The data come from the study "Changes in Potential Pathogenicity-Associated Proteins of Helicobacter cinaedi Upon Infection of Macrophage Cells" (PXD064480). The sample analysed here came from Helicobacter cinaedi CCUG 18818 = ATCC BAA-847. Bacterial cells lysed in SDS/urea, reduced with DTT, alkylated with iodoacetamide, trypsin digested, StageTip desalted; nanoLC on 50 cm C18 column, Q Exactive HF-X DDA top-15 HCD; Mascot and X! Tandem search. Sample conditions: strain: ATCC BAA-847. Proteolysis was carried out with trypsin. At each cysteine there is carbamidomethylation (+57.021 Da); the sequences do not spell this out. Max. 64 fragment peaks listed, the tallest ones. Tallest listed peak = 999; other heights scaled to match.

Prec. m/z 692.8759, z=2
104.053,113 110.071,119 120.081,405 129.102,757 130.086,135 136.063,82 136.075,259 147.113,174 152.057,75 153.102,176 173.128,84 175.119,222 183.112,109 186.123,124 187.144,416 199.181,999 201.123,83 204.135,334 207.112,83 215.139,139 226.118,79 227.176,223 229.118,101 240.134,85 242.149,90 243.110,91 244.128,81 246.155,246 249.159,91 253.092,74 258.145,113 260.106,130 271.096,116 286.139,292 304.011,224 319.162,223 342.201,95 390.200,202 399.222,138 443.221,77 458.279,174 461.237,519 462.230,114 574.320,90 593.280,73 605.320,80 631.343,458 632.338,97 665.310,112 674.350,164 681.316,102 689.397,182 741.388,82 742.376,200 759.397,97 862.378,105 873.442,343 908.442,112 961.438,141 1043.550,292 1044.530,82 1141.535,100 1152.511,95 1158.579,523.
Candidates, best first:
  IIDGLNQGIAAN(deam)GK	99%
Chemical formula: C59H101N17O21
Mass error: +1.0 ppm
Share of listed intensity explained: 55%
Bonds covered: 12 of 13
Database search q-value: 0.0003
Protein match: Methylenetetrahydrofolate reductase (HCBAA847_1944, A0AAI8QHL8)
Organism: Helicobacter cinaedi
Precursor neutral mass: 1383.737 Da
Order not fixed by the main ion series: none
Peak assignments: 129.10 = y1-H2O, 130.09 = y1-NH3, 147.11 = y1, 186.12 = y2-H2O, 199.18 = a2, 201.12 = internal ID-CO, 204.14 = y2, 227.18 = b2, 229.12 = internal ID, 242.15 = internal GIA, 243.11 = internal NQ, 286.14 = internal IDG, 319.16 = y3, 342.20 = b3, 390.20 = y4, 399.22 = b4, 461.24 = y5, 574.32 = y6, 631.34 = y7, 742.38 = y8-NH3, 759.40 = y8, 873.44 = y9, 1043.55 = y11, 1158.58 = y12